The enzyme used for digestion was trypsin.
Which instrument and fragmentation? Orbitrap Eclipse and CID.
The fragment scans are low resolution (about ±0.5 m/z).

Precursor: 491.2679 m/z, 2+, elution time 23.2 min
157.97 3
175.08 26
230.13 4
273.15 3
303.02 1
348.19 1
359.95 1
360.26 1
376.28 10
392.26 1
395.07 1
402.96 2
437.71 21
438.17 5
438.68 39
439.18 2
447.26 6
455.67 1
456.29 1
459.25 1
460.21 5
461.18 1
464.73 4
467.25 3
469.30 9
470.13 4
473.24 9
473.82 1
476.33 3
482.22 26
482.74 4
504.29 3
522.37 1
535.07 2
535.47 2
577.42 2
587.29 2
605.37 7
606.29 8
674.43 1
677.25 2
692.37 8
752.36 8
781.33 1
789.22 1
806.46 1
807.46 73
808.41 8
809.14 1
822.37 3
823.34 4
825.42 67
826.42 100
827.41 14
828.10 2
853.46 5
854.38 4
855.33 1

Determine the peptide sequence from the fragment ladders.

The precursor ion (m/z 491.2679, charge 2+) has a neutral mass of 980.521 Da.

We read the b series from the N-terminus, starting from a proton (1.007):
b1 376.28: +375.27 = A with the terminal +304.21
b2 447.26: +70.98 = A
b3 504.29: +57.03 = G
b4 605.37: +101.08 = T
b5 692.37: +87.00 = S
b6 807.46: +115.09 = D
Delta mass, final b ion to full peptide (MH+ minus water): 156.06 = R

It matches [TMTpro]-AAGTSDR, which is 980.521 Da by calculation.

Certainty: almost certain, 99%
Peak annotations: y1 = 175.08, y6 = 606.29, b1 = 376.28, b2 = 447.26, b3 = 504.29, b4 = 605.37, b5 = 692.37, b6 = 807.46, y2-NH3 = 273.15, y4-H2O = 460.21, a3 = 476.33, precursor-H2O²⁺ = 482.22, b6 M+1 = 808.41